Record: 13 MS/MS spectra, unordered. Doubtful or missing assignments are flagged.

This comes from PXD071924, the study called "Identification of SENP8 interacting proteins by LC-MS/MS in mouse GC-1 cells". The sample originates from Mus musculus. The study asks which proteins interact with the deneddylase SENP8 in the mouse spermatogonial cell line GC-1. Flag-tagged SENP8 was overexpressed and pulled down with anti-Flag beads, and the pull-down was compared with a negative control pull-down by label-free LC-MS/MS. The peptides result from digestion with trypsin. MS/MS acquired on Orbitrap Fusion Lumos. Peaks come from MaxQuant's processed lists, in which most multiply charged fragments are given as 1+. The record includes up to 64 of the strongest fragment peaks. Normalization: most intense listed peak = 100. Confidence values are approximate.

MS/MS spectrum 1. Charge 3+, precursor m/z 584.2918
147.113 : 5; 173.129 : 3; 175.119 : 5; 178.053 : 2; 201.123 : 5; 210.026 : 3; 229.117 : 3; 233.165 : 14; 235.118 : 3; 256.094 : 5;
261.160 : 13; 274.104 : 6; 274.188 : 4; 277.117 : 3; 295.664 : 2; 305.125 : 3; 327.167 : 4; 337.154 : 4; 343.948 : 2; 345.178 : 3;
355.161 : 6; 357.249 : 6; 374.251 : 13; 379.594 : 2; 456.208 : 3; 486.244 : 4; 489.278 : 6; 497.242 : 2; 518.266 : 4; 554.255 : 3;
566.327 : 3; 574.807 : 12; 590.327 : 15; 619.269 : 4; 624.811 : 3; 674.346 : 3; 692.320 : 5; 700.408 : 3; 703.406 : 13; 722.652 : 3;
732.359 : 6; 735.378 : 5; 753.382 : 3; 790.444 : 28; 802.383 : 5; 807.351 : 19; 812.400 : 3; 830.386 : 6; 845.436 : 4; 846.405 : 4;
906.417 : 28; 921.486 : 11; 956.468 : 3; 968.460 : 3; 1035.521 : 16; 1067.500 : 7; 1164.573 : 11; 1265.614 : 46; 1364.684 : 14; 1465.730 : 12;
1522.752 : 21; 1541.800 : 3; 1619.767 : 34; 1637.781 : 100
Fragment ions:
y1 +K	147.113
y3 +AR	374.251
y4 +D	489.278
y5 +T	590.327
y5++	295.664
y6 +L	703.406
y7 +S	790.444
y8 +M	921.486
y9 +N	1035.521
y9++	518.266
y10 +E	1164.573
y11 +T	1265.614
y12 +V	1364.684
y13 +T	1465.730
y14 +G	1522.752
y15 +N[Deamidated]	1637.781
b2 +IN[Deamidated]	229.117
b8	830.386
y15-H2O	1619.767
a2	201.123
int N[Deamidated]GT-H2O	256.094
int N[Deamidated]GT	274.104
Putative peptide: IN[Deamidated]GTVTENMSLTDARK (fairly confident)

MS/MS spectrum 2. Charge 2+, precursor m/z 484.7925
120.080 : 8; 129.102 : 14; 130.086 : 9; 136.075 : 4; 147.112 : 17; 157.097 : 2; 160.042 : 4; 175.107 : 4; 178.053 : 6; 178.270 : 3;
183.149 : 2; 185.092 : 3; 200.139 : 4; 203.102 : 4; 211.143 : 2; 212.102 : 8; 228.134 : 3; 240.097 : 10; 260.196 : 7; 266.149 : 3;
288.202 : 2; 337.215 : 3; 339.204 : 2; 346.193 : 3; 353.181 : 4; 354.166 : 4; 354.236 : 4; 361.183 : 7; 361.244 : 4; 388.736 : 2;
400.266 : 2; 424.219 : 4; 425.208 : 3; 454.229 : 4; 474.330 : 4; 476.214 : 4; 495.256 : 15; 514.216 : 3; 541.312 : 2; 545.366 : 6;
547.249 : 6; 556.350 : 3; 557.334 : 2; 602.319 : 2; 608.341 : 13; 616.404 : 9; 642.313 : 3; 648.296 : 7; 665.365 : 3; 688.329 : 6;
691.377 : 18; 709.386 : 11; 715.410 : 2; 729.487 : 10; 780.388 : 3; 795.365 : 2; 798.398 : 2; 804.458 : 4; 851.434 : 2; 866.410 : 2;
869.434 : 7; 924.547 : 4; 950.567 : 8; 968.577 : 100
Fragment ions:
y1 +K	147.112
y2 +L	260.196
y3 +T	361.244
y4 +L	474.330
y5 +A	545.366
y6 +A	616.404
y7 +L	729.487
b2 +QE[Dehydrated]	240.097
b3 +L	353.181
b4 +A	424.219
b5 +A	495.256
b6 +L	608.341
b7 +T	709.386
y1-H2O	129.102
y1-NH3	130.086
b7-H2O	691.377
b8-H2O	804.458
a2	212.102
parent	968.577
Putative peptide: QE[Dehydrated]LAALTLK (fairly confident)

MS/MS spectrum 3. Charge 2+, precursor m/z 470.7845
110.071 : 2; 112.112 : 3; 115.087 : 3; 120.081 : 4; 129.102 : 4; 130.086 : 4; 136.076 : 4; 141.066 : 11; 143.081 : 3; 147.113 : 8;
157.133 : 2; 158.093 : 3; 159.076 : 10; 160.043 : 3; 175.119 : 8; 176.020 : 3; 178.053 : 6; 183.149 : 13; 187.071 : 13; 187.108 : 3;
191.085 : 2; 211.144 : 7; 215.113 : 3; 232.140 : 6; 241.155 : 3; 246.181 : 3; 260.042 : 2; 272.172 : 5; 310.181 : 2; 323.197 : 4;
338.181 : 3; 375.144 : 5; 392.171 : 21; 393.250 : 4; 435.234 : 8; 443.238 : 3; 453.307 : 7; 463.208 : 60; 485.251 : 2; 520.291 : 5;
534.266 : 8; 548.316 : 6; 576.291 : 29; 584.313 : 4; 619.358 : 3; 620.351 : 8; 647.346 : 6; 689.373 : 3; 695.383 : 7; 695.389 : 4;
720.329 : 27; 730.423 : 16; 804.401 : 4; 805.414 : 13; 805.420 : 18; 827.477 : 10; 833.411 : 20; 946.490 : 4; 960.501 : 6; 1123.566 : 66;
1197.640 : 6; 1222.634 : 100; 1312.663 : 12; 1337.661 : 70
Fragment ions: no assignments
Putative peptide: no confident match

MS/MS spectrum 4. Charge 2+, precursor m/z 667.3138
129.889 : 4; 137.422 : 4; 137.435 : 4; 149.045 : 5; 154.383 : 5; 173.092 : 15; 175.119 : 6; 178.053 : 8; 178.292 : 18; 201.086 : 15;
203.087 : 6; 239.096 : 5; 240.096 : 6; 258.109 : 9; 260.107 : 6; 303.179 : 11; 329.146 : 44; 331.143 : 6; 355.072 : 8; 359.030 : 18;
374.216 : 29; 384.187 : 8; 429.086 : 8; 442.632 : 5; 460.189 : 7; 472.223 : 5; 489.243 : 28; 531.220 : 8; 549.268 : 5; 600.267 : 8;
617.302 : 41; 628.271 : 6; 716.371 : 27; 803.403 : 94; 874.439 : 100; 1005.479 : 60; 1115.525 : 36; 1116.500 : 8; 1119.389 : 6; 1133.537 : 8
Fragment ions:
y1 +R	175.119
y2 +Q	303.179
y3 +A	374.216
y4 +N[Deamidated]	489.243
y5 +Q	617.302
y6 +V	716.371
y7 +S	803.403
y8 +A	874.439
y9 +M	1005.479
y10 +Q	1133.537
b2 +AE	201.086
b3 +Q	329.146
b4 +M	460.189
b5 +A	531.220
y10-H2O	1115.525
a2	173.092
int MA	203.087
int EQ-H2O	240.096
int EQ	258.109
int QM	260.107
int QMA	331.143
Putative peptide: AEQMASVQN[Deamidated]AQR (confident)

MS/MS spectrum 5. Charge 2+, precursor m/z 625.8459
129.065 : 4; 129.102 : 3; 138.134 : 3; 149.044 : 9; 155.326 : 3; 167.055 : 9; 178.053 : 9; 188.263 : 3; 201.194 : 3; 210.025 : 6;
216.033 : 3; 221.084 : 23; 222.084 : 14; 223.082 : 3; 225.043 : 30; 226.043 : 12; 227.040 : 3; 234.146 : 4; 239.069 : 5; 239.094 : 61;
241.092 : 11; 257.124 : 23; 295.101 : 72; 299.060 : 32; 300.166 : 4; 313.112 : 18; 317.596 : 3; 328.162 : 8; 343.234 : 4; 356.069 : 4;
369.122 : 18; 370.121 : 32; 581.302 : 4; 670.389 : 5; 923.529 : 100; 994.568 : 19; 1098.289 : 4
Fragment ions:
y3 +PVK	343.234
y7	670.389
y9 +PK[Formyl]	923.529
y10 +A	994.568
b2 +GA	129.065
b3 +Q	257.124
b4 +A	328.162
b6 +PK[Formyl]	581.302
y1-H2O	129.102
a4	300.166
Putative peptide: GAQAPK[Formyl]GAQAPVK (tentative)

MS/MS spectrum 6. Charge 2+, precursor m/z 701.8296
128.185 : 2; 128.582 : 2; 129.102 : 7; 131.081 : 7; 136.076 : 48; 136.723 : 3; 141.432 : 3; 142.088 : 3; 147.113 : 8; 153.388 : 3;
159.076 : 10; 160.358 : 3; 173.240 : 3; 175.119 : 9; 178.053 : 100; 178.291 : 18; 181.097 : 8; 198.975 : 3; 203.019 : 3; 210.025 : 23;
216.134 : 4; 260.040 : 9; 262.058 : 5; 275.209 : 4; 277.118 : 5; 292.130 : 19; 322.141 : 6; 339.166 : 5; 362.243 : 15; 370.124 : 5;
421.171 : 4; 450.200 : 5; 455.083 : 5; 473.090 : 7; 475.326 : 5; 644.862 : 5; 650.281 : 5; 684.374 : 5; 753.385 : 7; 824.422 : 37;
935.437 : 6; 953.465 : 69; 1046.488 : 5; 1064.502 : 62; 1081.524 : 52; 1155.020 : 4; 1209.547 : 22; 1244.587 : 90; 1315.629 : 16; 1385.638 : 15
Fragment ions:
y1 +K	147.113
y2 +K	275.209
y3 +S	362.243
y4 +I	475.326
y6 +M[Dioxidation]D	753.385
y7 +A	824.422
y8 +E	953.465
y9 +Q	1081.524
y10 +Y	1244.587
y11 +A	1315.629
b2 +SA	159.076
b3 +Y	322.141
b4 +Q	450.200
b6 +EA	650.281
y1-H2O	129.102
y9-NH3	1064.502
a2	131.081
int SK	216.134
int YQ	292.130
int YQE	421.171
imm Y	136.076
Putative peptide: SAYQEAM[Dioxidation]DISKK (fairly confident)

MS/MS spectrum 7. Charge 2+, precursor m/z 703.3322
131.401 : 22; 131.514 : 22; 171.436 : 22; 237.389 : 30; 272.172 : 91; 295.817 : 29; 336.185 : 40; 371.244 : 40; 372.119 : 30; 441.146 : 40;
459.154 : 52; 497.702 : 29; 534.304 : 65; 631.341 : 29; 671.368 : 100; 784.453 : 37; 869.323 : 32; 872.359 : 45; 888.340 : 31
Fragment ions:
y2 +PR	272.172
y3 +V	371.244
y4 +Y	534.304
y5 +H	671.368
y5++	336.185
y6 +L	784.453
b3 +C[Pyro-carbamidomethyl]LD	372.119
b4 +S	459.154
b7 +YLH	872.359
b4-H2O	441.146
Putative peptide: C[Pyro-carbamidomethyl]LDSYLHYVPR (leaning)

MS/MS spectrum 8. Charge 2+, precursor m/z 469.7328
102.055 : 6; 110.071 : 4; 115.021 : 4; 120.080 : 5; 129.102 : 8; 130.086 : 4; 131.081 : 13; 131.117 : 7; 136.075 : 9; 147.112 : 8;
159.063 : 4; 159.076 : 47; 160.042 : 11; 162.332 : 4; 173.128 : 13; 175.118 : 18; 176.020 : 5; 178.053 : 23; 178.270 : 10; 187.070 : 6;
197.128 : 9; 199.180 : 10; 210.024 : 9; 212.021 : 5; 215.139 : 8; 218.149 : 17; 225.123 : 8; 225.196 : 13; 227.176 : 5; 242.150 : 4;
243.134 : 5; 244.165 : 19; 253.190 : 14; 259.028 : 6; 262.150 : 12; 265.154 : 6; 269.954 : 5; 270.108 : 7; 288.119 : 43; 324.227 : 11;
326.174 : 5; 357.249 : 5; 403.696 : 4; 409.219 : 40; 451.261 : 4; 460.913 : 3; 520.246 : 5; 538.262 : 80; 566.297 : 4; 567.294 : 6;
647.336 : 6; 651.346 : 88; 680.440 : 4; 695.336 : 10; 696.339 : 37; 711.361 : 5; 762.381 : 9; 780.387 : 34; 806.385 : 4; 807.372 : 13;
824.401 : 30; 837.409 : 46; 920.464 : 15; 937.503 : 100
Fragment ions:
y1 +R	175.118
y2 +S	262.150
y3 +F	409.219
y4 +Q[Deamidated]	538.262
y5 +I	651.346
y5++	326.174
y6 +E	780.387
y7 +G	837.409
b2 +TG	159.076
b3 +E	288.119
y4-H2O	520.246
y6-H2O	762.381
b3-H2O	270.108
a2	131.081
int GE	187.070
int EI-CO	215.139
int EI-H2O	225.123
int EI	243.134
imm E	102.055
imm F	120.080
Putative peptide: TGEIQ[Deamidated]FSR (confident)

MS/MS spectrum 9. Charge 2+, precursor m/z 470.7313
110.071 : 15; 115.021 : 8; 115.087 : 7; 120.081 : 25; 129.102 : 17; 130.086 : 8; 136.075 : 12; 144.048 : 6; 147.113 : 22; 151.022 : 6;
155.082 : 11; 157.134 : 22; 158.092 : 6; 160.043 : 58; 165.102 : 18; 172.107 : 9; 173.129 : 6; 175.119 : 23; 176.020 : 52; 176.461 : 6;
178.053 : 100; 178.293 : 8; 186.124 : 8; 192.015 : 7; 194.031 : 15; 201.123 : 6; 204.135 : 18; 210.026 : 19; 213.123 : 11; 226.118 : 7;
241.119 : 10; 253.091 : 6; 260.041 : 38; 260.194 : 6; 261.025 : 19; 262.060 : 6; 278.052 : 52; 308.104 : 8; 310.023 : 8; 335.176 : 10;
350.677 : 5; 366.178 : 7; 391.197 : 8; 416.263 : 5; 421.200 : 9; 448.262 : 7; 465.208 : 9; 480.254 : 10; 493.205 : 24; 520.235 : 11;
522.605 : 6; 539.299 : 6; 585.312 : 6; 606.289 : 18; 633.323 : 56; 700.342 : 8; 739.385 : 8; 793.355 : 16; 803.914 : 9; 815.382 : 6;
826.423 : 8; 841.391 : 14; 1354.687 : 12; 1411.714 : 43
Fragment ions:
y1 +K	147.113
y2 +G	204.135
y3 +M	335.176
y4 +L	448.262
y5 +H	585.312
y6 +D	700.342
y6++	350.677
y7 +D	815.382
b2 +[Delta:H(2)C(2)]-VD	241.119
b4 +DH	493.205
b5 +L	606.289
y1-H2O	129.102
y1-NH3	130.086
y2-H2O	186.124
a2	213.123
a4	465.208
imm H	110.071
Putative peptide: [Delta:H(2)C(2)]-VDDHLMGK (tentative)

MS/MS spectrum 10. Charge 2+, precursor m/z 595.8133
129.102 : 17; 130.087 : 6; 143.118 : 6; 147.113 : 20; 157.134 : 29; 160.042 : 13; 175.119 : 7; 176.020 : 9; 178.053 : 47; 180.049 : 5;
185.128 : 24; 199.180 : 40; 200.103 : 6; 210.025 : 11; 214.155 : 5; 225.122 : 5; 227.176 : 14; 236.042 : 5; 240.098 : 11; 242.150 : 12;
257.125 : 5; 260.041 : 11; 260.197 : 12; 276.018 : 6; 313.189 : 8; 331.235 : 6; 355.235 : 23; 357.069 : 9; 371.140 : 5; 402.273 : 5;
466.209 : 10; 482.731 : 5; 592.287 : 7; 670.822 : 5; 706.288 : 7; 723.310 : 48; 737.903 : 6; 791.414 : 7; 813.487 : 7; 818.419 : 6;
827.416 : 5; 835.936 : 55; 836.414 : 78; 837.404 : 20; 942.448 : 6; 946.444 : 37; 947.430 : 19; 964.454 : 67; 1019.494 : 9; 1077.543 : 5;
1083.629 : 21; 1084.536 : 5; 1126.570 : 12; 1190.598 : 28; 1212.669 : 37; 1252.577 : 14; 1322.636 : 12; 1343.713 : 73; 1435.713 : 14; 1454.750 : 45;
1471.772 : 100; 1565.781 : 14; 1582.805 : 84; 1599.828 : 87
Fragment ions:
y1 +R	175.119
y3 +QM[Dioxidation]	466.209
y5 +QE	723.310
y7 +QL	964.454
y7++	482.731
y8 +L	1077.543
b2 +LL	227.176
b3 +Q	355.235
y5-NH3	706.288
y7-H2O	946.444
y7-NH3	947.430
a2	199.180
Putative peptide: LLQLQEQM[Dioxidation]R (fairly confident)

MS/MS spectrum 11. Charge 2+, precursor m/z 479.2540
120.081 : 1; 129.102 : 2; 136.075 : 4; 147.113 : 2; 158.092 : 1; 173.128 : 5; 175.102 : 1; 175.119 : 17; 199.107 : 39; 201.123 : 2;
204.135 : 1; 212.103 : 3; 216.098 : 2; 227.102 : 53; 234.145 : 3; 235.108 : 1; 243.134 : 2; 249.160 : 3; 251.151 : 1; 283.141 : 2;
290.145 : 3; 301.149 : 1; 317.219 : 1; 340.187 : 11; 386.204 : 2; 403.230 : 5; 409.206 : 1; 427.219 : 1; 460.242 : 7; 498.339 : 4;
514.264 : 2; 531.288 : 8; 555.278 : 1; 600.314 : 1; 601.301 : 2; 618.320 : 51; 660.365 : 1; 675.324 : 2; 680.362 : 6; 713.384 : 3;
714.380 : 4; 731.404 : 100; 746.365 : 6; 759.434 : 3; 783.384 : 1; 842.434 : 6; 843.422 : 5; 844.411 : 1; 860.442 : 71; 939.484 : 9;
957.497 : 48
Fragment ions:
y1 +R	175.119
y2 +D	290.145
y3 +L	403.230
y4 +Q	531.288
y5 +S	618.320
y6 +L	731.404
y7 +E	860.442
b2 +PE	227.102
b3 +L	340.187
b4 +S	427.219
b5 +Q	555.278
b7 +LD	783.384
y1-NH3	158.092
y3-NH3	386.204
y4-NH3	514.264
y5-H2O	600.314
y5-NH3++	301.149
y6-NH3	714.380
y7-H2O	842.434
y7-NH3	843.422
b4-H2O	409.206
a2	199.107
parent	957.497
int LS-CO	173.128
int LS	201.123
int SQ	216.098
int EL	243.134
Putative peptide: PELSQLDR (confident)

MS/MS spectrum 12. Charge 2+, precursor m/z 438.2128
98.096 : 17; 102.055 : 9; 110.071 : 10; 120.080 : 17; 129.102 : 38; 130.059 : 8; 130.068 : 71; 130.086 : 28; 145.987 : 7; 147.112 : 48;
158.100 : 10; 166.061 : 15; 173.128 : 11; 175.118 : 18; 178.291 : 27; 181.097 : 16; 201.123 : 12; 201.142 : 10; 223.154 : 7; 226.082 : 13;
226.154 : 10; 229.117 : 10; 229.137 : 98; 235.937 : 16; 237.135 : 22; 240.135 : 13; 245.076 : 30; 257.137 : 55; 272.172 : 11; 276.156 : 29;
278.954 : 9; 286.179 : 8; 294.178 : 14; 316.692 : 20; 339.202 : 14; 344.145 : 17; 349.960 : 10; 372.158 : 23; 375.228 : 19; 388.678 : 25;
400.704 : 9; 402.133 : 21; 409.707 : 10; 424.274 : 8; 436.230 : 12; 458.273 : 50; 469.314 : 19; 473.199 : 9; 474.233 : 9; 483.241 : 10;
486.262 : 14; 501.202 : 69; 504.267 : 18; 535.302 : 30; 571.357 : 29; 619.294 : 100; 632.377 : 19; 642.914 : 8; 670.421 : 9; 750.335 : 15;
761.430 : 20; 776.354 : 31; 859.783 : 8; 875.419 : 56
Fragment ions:
y1 +K	147.112
y2 +E	276.156
y3 +V	375.228
y4 +E	504.267
y5 +D	619.294
y6 +M	750.335
b3 +[Delta:H(2)C(2)]-VMD	372.158
b4 +E	501.202
y1-H2O	129.102
y1-NH3	130.086
a1	98.096
a2	229.137
parent	875.419
int DEV	344.145
imm E	102.055
Putative peptide: [Delta:H(2)C(2)]-VMDEVEK (fairly confident)

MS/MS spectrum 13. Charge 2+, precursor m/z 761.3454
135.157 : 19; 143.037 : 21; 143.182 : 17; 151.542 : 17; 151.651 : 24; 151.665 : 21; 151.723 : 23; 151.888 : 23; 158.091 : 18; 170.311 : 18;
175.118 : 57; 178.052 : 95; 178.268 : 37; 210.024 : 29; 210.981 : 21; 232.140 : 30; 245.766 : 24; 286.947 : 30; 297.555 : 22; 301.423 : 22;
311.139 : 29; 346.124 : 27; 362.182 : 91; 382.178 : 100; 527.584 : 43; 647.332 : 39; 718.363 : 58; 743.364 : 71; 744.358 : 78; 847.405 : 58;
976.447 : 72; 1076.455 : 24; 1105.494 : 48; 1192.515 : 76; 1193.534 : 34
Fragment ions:
y1 +R	175.118
y2 +G	232.140
y5 +QK[Formyl]M	647.332
y6 +A	718.363
y7 +E	847.405
y8 +E	976.447
y9 +E	1105.494
y10 +S	1192.515
y1-NH3	158.091
int SEE	346.124
Putative peptide: ESLSEEEAQK[Formyl]MGR (fairly confident)